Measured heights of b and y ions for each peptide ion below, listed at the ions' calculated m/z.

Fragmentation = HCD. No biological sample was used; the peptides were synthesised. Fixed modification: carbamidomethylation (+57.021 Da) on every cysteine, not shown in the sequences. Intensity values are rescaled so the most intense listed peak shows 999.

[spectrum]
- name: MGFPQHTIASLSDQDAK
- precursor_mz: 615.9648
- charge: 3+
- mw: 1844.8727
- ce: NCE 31
#mz,rel_int,assignment
147.113,142,y1
189.069,42,b2
218.150,999,y2
332.151,22,y6++
336.138,23,b3
400.181,12,b7++
461.235,40,y4
576.262,14,y5
592.300,15,b11++
643.323,5,y12++
663.294,19,y6
755.878,47,y14++
776.378,31,y7
799.356,6,b7
857.923,20,y16++
863.411,47,y8
912.440,6,b8
934.448,29,y9
983.477,9,b9
1047.532,14,y10
1148.579,2,y11
1285.638,2,y12

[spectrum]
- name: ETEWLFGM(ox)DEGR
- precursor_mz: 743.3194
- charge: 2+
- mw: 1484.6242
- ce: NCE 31
#mz,rel_int,assignment
175.119,968,y1
231.098,218,b2
232.140,271,y2
360.140,487,b3
361.183,307,y3
470.713,22,y8++
476.210,49,y4
546.219,168,b4
563.753,43,y9++
623.245,73,y5
659.304,140,b5
680.267,567,y6
827.335,999,y7
863.393,78,b7
940.419,587,y8
1010.429,15,b8
1125.456,6,b9
1126.499,126,y9
1255.541,27,y10

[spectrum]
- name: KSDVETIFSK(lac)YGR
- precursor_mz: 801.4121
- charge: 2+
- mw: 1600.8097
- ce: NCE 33
#mz,rel_int,assignment
175.119,311,y1
216.134,100,b2
232.140,78,y2
331.161,248,b3
395.204,97,y3
430.230,116,b4
559.272,134,b5
595.320,95,y4
660.320,69,b6
682.352,349,y5
773.404,112,b7
829.420,892,y6
920.472,39,b8
942.504,444,y7
1007.504,21,b9
1043.552,909,y8
1172.595,999,y9
1207.620,22,b10
1271.663,343,y10
1370.684,26,b11
1386.690,441,y11
1473.722,743,y12

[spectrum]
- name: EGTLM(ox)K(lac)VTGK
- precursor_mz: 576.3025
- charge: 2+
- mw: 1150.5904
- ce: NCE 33
#mz,rel_int,assignment
147.113,340,y1
187.071,999,b2
204.134,357,y2
288.119,96,b3
305.182,355,y3
404.250,205,y4
548.238,190,b5
604.366,228,y5

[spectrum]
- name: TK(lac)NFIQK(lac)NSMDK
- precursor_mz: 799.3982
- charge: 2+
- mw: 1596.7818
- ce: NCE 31
#mz,rel_int,assignment
147.113,514,y1
262.140,411,y2
302.171,999,b2
393.180,47,y3
416.214,539,b3
480.212,233,y4
518.261,71,y8++
559.796,42,b8++
563.282,320,b4
594.255,354,y5
603.312,45,b9++
648.816,22,y10++
668.832,16,b10++
676.366,8,b5
726.345,50,b11++
794.371,560,y6
922.430,523,y7
1004.541,55,b7
1035.514,394,y8
1182.582,299,y9
1205.616,21,b9
1296.625,711,y10
1451.683,12,b11

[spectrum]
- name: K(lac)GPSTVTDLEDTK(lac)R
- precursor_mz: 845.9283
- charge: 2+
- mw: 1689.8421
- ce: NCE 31
#mz,rel_int,assignment
175.119,793,y1
258.145,551,b2
355.198,235,b3
375.235,40,y2
442.230,108,b4
476.283,379,y3
525.259,219,y8++
543.277,85,b5
591.310,217,y4
608.291,25,b11++
625.317,48,y10++
717.360,332,y12++
720.352,221,y5
743.393,54,b7
745.870,8,y13++
833.436,360,y6
858.420,24,b8
948.463,333,y7
1049.511,999,y8
1100.547,15,b10
1148.579,525,y9
1215.574,23,b11
1249.627,405,y10
1336.659,230,y11
1433.712,203,y12
1490.733,116,y13
1516.738,6,b13

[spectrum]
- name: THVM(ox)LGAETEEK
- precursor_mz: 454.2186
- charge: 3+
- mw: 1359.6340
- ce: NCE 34
#mz,rel_int,assignment
147.113,999,y1
203.103,83,y3++
239.114,217,b2
243.112,105,b4++
276.155,168,y2
338.182,362,b3
485.218,580,b4
506.246,199,y4
543.250,332,b10++
635.288,128,y5
706.325,312,y6
763.347,74,y7

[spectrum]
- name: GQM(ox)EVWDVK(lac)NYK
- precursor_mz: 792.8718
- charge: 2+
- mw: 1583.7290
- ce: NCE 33
#mz,rel_int,assignment
147.113,114,y1
186.087,263,b2
310.176,110,y2
333.123,186,b3
424.219,317,y3
462.165,149,b4
561.234,49,b5
624.335,378,y4
719.819,11,b11++
723.404,310,y5
747.313,20,b6
838.430,405,y6
1024.510,999,y7
1123.578,271,y8
1252.621,206,y9
1399.656,75,y10

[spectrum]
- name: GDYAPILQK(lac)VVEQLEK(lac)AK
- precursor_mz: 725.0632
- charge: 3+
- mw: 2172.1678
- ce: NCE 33
#mz,rel_int,assignment
147.113,134,y1
173.056,82,b2
218.150,240,y2
330.700,21,y5++
336.119,999,b3
407.156,212,b4
418.266,511,y3
504.209,54,b5
547.309,447,y4
558.319,26,y9++
617.293,71,b6
658.377,24,y10++
660.393,387,y5
722.406,15,y11++
730.377,49,b7
778.948,21,y12++
788.451,339,y6
858.436,45,b8
884.017,148,y14++
917.494,650,y7
1016.562,828,y8
1058.552,80,b9
1115.631,440,y9
1157.620,50,b10
1315.747,261,y10
1443.805,118,y11
1556.889,124,y12